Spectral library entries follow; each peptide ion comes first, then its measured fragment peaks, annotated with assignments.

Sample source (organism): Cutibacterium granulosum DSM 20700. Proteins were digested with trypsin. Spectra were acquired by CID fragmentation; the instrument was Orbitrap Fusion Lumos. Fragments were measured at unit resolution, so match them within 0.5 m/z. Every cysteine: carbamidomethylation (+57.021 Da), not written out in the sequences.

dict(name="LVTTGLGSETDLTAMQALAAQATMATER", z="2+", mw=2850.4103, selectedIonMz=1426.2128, data=[(476.2, 171, "y4"), (557.4, 79, "a6"), (607.3, 114, "y5"), (647.7, 79), (700.6, 76), (708.4, 87, "y6"), (761.6, 186), (773.5, 92), (779.5, 257, "y7"), (785.6, 127), (873.5, 109), (907.5, 511, "y8"), (908.5, 375, "y8 M+1"), (978.5, 592, "y9"), (979.7, 494), (980.5, 137), (1019.7, 110), (1031.7, 100), (1038.7, 149), (1049.7, 1000, "y10"), (1050.6, 551, "y10 M+1"), (1051.5, 163), (1067.5, 92), (1074.5, 107, "b11"), (1075.3, 77), (1087.6, 434), (1091.1, 89), (1095.7, 109), (1132.5, 85), (1135.3, 718), (1145.6, 148, "y11-NH3"), (1152.8, 140), (1162.6, 588, "y11"), (1163.8, 173), (1169.7, 77, "b12-H2O"), (1188.7, 97), (1190.8, 140, "y23^2"), (1200.6, 96), (1233.6, 469, "y12"), (1234.7, 257, "y12 M+1"), (1252.5, 113), (1270.2, 164), (1289.1, 135), (1316.7, 169), (1325.1, 124), (1341.9, 140, "b14-H2O"), (1342.7, 106, "b14-H2O M+1"), (1356.9, 78), (1359.7, 92, "b14"), (1361.7, 382, "y13"), (1362.7, 238, "y13 M+1"), (1363.7, 79), (1371.6, 108), (1396.2, 130), (1409.2, 135), (1409.9, 84), (1433.2, 96), (1456.7, 84), (1459.3, 102), (1470.8, 228), (1472.8, 132, "b15-H2O"), (1492.8, 164, "y14"), (1494.0, 287), (1495.0, 117), (1498.2, 137), (1499.0, 103), (1529.8, 107), (1530.9, 197), (1536.7, 85), (1547.9, 103), (1561.0, 134), (1563.9, 484, "y15"), (1564.9, 307, "y15 M+1"), (1565.9, 154), (1569.2, 81), (1572.6, 215), (1582.9, 108), (1584.0, 91), (1620.0, 162), (1665.0, 512, "y16"), (1665.9, 536, "y16 M+1"), (1667.0, 248), (1672.0, 93, "b17-H2O"), (1673.0, 95, "b17-H2O M+1"), (1675.2, 203), (1690.8, 85), (1707.8, 111), (1803.0, 282, "b18"), (1803.8, 168, "b18 M+1"), (1842.0, 87), (1856.1, 244, "b19-H2O"), (1874.1, 200, "b19"), (1875.0, 228, "b19 M+1"), (1894.1, 156), (1921.9, 83), (1930.0, 107), (1963.2, 118), (1968.1, 94), (1977.4, 111), (1995.2, 154)])
Certainty: 99%

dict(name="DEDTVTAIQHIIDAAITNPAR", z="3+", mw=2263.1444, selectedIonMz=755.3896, data=[(343.2, 294, "y3"), (360.0, 45), (381.2, 28), (431.2, 31), (457.3, 760, "y4"), (458.3, 147, "y4 M+1"), (459.2, 47), (461.3, 65, "b4"), (502.3, 45), (541.4, 43), (542.3, 78), (549.8, 42), (556.4, 56), (558.3, 1000, "y5"), (559.4, 212, "y5 M+1"), (560.2, 92), (612.5, 45, "b11^2"), (613.4, 104), (620.1, 33), (641.3, 33), (646.7, 35), (654.6, 74), (659.9, 40), (661.2, 34, "b6"), (666.4, 31), (669.1, 109, "b12^2"), (671.4, 763, "y6"), (672.4, 301, "y6 M+1"), (673.3, 30), (674.3, 45), (681.9, 49), (683.3, 36), (685.4, 33), (709.5, 37), (714.1, 51), (718.1, 39), (719.2, 42), (724.6, 27), (726.8, 116, "b13^2"), (727.4, 32), (732.1, 110), (732.9, 32), (733.8, 57), (737.6, 91), (738.6, 36), (739.4, 31), (740.2, 29), (742.4, 231, "y7"), (743.6, 82, "y7 M+1"), (744.4, 124), (746.7, 47), (747.6, 41), (759.7, 29), (762.1, 53), (767.6, 34), (785.4, 41), (788.6, 131, "b15-H2O^2"), (789.4, 46), (797.6, 622, "b15^2"), (798.4, 152), (809.6, 29), (813.6, 85, "y8"), (814.5, 38, "y8 M+1"), (816.3, 28), (829.5, 39), (830.7, 57), (836.3, 35), (839.3, 28), (840.2, 40), (845.1, 113, "b16-H2O^2"), (846.1, 29), (846.9, 33), (854.1, 440, "b16^2"), (854.9, 138), (867.6, 36), (895.6, 71), (896.5, 50), (902.7, 63, "y17^2"), (904.8, 594, "b17^2"), (905.7, 149), (911.4, 40), (920.8, 41), (928.6, 200, "y9"), (929.7, 119, "y9 M+1"), (930.5, 33), (934.0, 30), (952.5, 55), (953.3, 73), (954.7, 33), (961.8, 137, "b18^2"), (962.7, 53), (968.3, 50), (969.5, 32), (1011.0, 67), (1040.7, 48), (1082.6, 30), (1084.6, 32), (1223.6, 52, "b11"), (1336.9, 40), (1523.6, 35)])
Certainty: 99%

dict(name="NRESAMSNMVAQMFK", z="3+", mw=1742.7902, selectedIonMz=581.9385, data=[(187.1, 96), (213.1, 70), (251.4, 63), (285.1, 78), (290.1, 77), (294.2, 74, "y2"), (351.4, 82), (353.4, 71), (359.3, 75), (361.2, 156), (388.4, 65), (392.2, 140), (403.3, 148), (416.5, 87), (425.3, 172, "y3"), (446.1, 220), (449.1, 71), (453.9, 90), (460.2, 110), (473.4, 108), (474.4, 463), (480.3, 81), (487.3, 85, "b4"), (502.8, 122), (509.2, 152), (510.2, 105), (511.3, 340, "b9^2"), (517.3, 110), (518.2, 319), (519.3, 63), (522.9, 128), (530.3, 115), (538.3, 91), (541.1, 67), (546.3, 145), (550.9, 76), (552.2, 166), (553.3, 393, "y4"), (558.3, 64, "b5"), (560.8, 337, "b10^2"), (561.5, 263), (562.4, 87), (566.4, 249), (567.9, 84), (573.5, 202), (575.5, 115), (587.4, 251), (588.3, 90), (596.9, 177), (604.2, 141), (605.2, 73), (617.3, 142), (624.3, 1000, "y5"), (625.3, 247, "y5 M+1"), (636.4, 262), (646.2, 230), (646.9, 134), (649.3, 75), (651.3, 64), (652.1, 76), (653.2, 71), (658.5, 233), (664.8, 72), (667.4, 74), (674.6, 88), (683.3, 72), (690.6, 77), (691.4, 109), (693.0, 92), (695.5, 194), (697.9, 95), (700.4, 82), (701.7, 108), (704.4, 299), (705.4, 102), (706.4, 63), (723.5, 880, "y6"), (724.4, 134, "y6 M+1"), (725.8, 122, "b13^2"), (730.7, 91), (738.9, 153), (744.7, 150), (748.2, 87), (765.6, 88), (768.4, 65), (785.0, 90), (799.5, 256, "b14^2"), (802.3, 87), (805.5, 116), (811.7, 93), (823.4, 63), (826.6, 175), (852.5, 93), (854.5, 85, "y7"), (855.5, 68), (868.6, 63), (919.5, 143), (922.3, 67), (937.4, 72), (970.8, 72)])
Certainty: 99%

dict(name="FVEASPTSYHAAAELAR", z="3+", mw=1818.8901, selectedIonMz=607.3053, data=[(219.1, 215, "a2"), (220.2, 25), (247.1, 231, "b2"), (248.2, 36), (376.2, 75, "b3"), (377.2, 13, "b3 M+1"), (419.3, 12), (447.2, 69, "b4"), (448.2, 12, "b4 M+1"), (489.3, 20), (490.3, 14), (506.3, 11), (508.3, 11), (516.3, 22, "b5-H2O"), (525.3, 10), (534.3, 64, "b5"), (535.3, 17, "b5 M+1"), (565.5, 13), (580.4, 11), (588.4, 17), (589.4, 26), (590.3, 20), (591.2, 10), (599.3, 13), (631.5, 10), (644.1, 188, "y12^2"), (644.9, 48), (687.6, 216, "y13^2"), (688.5, 53), (714.1, 14), (723.2, 265, "y14^2"), (724.1, 36), (732.6, 12), (778.6, 114, "y15-H2O^2 or b15-H2O^2"), (779.5, 26), (787.7, 1000, "y15^2 or b15^2"), (788.6, 207), (815.2, 10), (836.8, 12), (837.6, 15)])
Certainty: 99%

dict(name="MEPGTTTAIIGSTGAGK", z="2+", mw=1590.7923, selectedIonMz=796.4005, data=[(319.2, 36), (433.3, 28, "y5"), (480.4, 21), (520.3, 41, "y6"), (522.3, 17), (534.3, 17), (560.2, 23), (577.3, 118, "y7"), (578.2, 44, "y7 M+1"), (588.4, 24), (604.5, 17), (608.3, 17), (622.0, 31), (630.5, 26), (639.4, 22), (640.5, 17), (648.6, 42), (657.5, 71), (658.4, 24), (666.7, 1000, "y15^2"), (667.5, 135), (668.3, 17), (684.5, 20), (688.4, 20), (690.5, 68), (691.4, 41), (702.4, 17), (704.3, 34), (706.4, 32), (718.4, 25, "b7"), (720.4, 21), (735.3, 19), (738.9, 35), (739.6, 31), (744.3, 24), (747.7, 18), (751.5, 20), (752.5, 28), (753.6, 22), (754.5, 17), (755.9, 26), (759.0, 22), (761.2, 36), (763.4, 18), (764.7, 34), (765.7, 22), (766.6, 23), (767.7, 23), (768.5, 197), (769.5, 76), (770.5, 21), (774.8, 30), (775.7, 37), (776.7, 22), (777.3, 19), (778.6, 123), (779.5, 117), (780.5, 43), (781.8, 21), (784.8, 73), (785.7, 73), (787.6, 104, "precursor-H2O^2"), (788.6, 54), (789.4, 23, "b8"), (803.5, 43, "y9"), (804.4, 45), (808.8, 17), (820.5, 25), (821.5, 24), (835.2, 31), (874.6, 26), (875.6, 19), (884.6, 18), (902.6, 18), (903.5, 28), (944.6, 30), (975.6, 28, "y11"), (976.7, 20, "y11 M+1"), (1015.6, 57, "b10"), (1016.7, 33, "b10 M+1"), (1017.7, 34), (1018.9, 21), (1027.5, 30), (1065.0, 26), (1071.8, 19), (1072.7, 36, "b11"), (1073.6, 34), (1076.6, 29, "y12"), (1077.6, 25, "y12 M+1"), (1082.1, 41), (1083.0, 30), (1091.7, 35), (1113.5, 20), (1117.3, 19), (1122.7, 29), (1127.1, 28), (1133.6, 22), (1154.7, 33), (1331.8, 42, "y15"), (1332.8, 48)])
Certainty: 90%